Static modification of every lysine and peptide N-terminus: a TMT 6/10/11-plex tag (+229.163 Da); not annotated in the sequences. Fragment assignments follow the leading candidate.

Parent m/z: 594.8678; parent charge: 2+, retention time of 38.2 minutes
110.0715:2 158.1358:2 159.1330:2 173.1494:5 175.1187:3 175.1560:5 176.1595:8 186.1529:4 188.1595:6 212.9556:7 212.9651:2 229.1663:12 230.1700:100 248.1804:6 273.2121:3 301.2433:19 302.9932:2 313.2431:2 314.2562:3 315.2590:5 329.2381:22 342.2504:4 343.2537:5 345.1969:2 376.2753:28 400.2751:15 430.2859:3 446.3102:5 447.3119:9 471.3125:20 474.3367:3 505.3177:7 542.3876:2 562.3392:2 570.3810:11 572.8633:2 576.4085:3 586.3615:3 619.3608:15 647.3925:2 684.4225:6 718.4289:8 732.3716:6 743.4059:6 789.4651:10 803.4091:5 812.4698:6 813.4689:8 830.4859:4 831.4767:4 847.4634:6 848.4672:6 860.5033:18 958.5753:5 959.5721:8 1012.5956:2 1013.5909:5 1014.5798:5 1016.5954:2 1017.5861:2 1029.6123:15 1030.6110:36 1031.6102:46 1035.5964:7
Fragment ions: 376.2753 (y1 +K), 505.3177 (y2 +E), 619.3608 (y3 +N), 718.4289 (y4 +V), 789.4651 (y5 +A), 860.5033 (y6 +A), 329.2381 (b1 +V), 400.2751 (b2 +A), 471.3125 (b3 +A), 570.3810 (b4 +V), 684.4225 (b5 +N), 813.4689 (b6 +E), 301.2433 (a1), 542.3876 (a4), 586.3615 (p-NH3(2+)), 230.1700 (cleaved tag)
Peptide: VAAVNEK (99%)
Theoretical neutral mass: 1187.7280 Da
Precursor error: -5.8 ppm
Explained intensity: 50%
Cleavages seen: 6 of 6
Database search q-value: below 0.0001

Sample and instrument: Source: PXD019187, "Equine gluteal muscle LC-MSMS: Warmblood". This one is from Equus caballus. Conditions of this sample: strain: Warmblood; material: gluteus medius muscle; mixed groups: myofibrillar myopathy and control horses in one TMT10 set; extract: RIPA buffer protein extract, tryptic peptides. The protein sample was treated with trypsin for digestion. Acquired on Q Exactive HF.